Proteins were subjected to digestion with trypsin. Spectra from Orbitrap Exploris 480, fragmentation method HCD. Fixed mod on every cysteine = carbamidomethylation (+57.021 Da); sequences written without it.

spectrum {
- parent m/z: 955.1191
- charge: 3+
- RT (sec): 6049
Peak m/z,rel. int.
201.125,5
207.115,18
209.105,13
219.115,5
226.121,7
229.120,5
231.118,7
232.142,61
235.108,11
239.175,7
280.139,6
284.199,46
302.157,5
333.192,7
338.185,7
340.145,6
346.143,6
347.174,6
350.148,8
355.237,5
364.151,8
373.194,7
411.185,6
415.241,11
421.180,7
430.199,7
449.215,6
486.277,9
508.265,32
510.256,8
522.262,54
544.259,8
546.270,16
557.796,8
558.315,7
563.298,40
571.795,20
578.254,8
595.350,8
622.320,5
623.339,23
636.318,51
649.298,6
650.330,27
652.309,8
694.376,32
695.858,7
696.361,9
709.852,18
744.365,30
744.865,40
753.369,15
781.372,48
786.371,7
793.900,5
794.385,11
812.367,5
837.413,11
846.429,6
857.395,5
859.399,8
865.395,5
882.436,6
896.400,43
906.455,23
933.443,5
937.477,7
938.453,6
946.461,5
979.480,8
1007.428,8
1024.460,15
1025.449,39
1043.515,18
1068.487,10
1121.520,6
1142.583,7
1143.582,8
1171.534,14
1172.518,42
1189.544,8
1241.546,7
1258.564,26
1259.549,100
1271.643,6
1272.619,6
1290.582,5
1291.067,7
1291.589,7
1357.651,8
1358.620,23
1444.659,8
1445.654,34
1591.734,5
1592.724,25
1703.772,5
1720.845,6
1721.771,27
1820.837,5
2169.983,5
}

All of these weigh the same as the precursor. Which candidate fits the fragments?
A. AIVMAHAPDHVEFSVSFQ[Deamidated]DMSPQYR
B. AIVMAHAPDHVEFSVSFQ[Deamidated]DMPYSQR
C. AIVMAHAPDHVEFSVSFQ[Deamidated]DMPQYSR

Answer: A
b and y ions matched: 31 for A, 29 for B and 29 for C.

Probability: 95%
Fragment ions: y2 +YR 338.185; y4 +PQ 563.298; y5 +S 650.330; y6 +M 781.372; y7 +D 896.400; y8 +Q[Deamidated] 1025.449; y9 +F 1172.518; y10 +S 1259.549; y11 +V 1358.620; y12 +S 1445.654; y13 +F 1592.724; y14 +E 1721.771; y15 +V 1820.837; y18 +PDH 2169.983; y20 2+ +HA 1189.544; y22 2+ +MA 1290.582; b3 +AIV 284.199; b4 +M 415.241; b5 +A 486.277; b6 +H 623.339; b7 +A 694.376; b9 +PD 906.455; b10 +H 1043.515; b10 2+ 522.262; b11 +V 1142.583; b11 2+ 571.795; b12 +E 1271.643; b12 2+ 636.318; b13 2+ +F 709.852; b14 2+ +S 753.369; b16 2+ +VS 846.429; y3-NH3 449.215; y4-NH3 546.270; y8-H2O 1007.428; y9-NH3 2+ 578.254; y10-H2O 1241.546; y14-H2O 1703.772; b14-H2O 2+ 744.365; b15-H2O 2+ 793.900; b16-H2O 2+ 837.413; int. VE-CO 201.125; int. FS-CO 207.115; int. AH 209.105; int. PQ 226.121; int. VE 229.120; int. VM 231.118; int. FS 235.108; int. VMA 302.157; int. MAH 340.145; int. EFS-H2O 346.143; int. PDH 350.148; int. EFS 364.151; int. MAHA 411.185; b14-H2O 2+ isotope 744.865; b11 isotope 1143.582